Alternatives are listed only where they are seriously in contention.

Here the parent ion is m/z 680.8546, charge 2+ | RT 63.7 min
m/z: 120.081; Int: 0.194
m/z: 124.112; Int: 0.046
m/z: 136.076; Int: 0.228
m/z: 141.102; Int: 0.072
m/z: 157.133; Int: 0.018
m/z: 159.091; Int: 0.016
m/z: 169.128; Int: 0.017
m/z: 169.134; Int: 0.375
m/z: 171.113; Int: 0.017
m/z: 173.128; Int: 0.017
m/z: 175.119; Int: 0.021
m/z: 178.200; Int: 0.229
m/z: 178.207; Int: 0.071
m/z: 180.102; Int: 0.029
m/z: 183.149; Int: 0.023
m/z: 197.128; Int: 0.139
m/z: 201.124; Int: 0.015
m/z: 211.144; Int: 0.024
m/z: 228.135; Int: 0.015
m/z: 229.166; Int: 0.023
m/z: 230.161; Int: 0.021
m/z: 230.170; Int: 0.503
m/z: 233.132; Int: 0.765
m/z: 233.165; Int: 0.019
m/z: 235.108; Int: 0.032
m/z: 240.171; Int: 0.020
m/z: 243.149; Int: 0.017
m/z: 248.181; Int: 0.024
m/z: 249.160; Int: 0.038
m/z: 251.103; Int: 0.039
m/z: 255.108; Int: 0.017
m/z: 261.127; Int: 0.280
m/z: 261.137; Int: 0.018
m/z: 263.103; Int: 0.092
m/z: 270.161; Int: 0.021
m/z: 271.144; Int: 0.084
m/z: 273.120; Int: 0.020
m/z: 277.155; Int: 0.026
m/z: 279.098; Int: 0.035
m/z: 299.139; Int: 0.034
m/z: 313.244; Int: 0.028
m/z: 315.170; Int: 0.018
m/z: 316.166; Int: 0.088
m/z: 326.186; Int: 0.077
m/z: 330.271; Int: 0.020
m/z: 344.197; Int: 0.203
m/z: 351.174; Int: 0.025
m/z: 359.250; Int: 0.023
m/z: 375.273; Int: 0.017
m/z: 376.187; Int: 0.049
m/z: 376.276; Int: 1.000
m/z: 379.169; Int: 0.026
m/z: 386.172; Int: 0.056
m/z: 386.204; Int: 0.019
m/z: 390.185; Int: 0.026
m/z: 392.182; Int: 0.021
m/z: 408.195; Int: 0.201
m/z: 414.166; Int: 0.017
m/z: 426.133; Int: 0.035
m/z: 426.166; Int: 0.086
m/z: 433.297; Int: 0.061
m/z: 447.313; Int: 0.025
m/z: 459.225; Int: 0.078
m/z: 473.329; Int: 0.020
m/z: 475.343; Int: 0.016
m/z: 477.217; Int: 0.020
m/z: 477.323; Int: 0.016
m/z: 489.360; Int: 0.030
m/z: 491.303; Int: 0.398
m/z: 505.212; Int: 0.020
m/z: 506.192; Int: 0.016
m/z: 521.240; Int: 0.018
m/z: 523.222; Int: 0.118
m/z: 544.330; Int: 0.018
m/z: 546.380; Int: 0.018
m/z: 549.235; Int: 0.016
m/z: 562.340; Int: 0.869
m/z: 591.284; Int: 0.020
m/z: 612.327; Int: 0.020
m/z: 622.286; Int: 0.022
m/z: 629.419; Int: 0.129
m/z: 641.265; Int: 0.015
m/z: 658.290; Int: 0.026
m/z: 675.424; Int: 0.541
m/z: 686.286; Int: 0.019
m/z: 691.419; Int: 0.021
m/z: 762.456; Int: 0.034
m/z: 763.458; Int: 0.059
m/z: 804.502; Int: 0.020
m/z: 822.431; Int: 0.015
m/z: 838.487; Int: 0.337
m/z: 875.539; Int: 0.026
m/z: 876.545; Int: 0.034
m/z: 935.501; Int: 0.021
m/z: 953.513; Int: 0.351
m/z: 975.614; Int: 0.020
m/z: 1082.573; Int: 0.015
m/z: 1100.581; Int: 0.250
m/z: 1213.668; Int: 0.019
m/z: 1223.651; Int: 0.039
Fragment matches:
y1 376.28
y3 562.34
a2 233.13
y4 675.42
cleaved tag 230.17
y2 491.30
y6 953.51
y5 838.49
b2 261.13
y7 1100.58
imm. Y 136.08
b3-CH4SO 344.20
b3 408.20
imm. F 120.08
b2-CH4SO 197.13
b4 523.22
FD internal 263.10
FDY internal 426.17
b4-CH4SO 459.23
LFD internal 376.19
DY-CO internal 251.10
YL-CO internal 249.16
DY internal 279.10
FD-CO internal 235.11
b3-H2O 390.19
YL internal 277.16
a5 658.29
y1-NH3 359.25
b5-CH4SO 622.29
y6-H2O 935.50
DYL internal 392.18
b4-H2O 505.21
y8 1213.67
b5 686.29
y3-H2O 544.33
y7-H2O 1082.57
Assignment: M(ox)LFDYLADK(tmt)
Confidence: very strong
Modifications: oxidation on M1 and a TMT 6/10/11-plex tag on K9 | Calculated mass: 1359.6947 Da | Share of listed intensity explained: 74% | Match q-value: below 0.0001 | Protein: Eukaryotic translation initiation factor 3 subunit E (Eif3e, P60229) | Position in protein: 112-120 | Order not shown by the fragments: none

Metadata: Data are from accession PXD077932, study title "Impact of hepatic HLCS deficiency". The sample originates from Mus musculus. Conditions of this sample: run type: fraction series; material: liver; genotype: Hlcs floxed; time: 24 h fasted; tmt mix: eGFP-injected control and iCre-injected Hlcs liver knockout; fraction: 13. Cleavage enzyme: trypsin. Run on Orbitrap Fusion Lumos, fragmented with HCD.